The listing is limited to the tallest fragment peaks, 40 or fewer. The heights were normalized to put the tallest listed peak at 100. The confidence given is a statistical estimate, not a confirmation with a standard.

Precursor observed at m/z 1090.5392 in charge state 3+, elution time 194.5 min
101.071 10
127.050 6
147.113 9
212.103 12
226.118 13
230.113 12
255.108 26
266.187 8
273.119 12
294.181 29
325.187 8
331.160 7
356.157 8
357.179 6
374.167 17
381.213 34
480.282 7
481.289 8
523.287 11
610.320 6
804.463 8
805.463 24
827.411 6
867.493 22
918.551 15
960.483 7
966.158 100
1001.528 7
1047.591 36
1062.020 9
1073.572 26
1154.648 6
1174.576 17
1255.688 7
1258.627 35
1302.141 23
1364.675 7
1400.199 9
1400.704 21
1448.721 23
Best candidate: (+43.01)-TQTPPVSPAPQPTEERLPSSPVYEDAASFK
Chance of being right: 90%
Mods: carbamylation on the N-terminus
Elemental formula: C144H221N37O50
Intensity explained: 48%
Bond coverage: 11 of 29
Source protein: Src substrate cortactin (CTTN, Q14247)
Location: 399-428
Neutral mass: 3268.596 Da
Residues the ladder does not order: T1-Q2, P5-V6, P8-A9, P10-Q11, P12-D25
Ion assignments:
  147.113 y1 +K
  294.181 y2 +F
  381.213 y3 +S
  523.287 y5 +AA
  1062.020 y19^2
  1174.576 y21^2 +PQ
  1258.627 y23^2 +PA
  1302.141 y24^2 +S
  1400.199 y26^2 +PV
  1448.721 y27^2 +P
  273.119 b2 +(+43.01)-TQ
  374.167 b3 +T
  255.108 b2-H2O
  356.157 b3-H2O
  212.103 int. AAS-H2O
  230.113 int. AAS
  101.071 immonium Q
  1400.704 y26^2 iso1

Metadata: The sample was sourced from Homo sapiens. Sample conditions: material: cell line; strain: KURAMOCHI. Proteolysis: trypsin. The spectra were recorded with HCD fragmentation.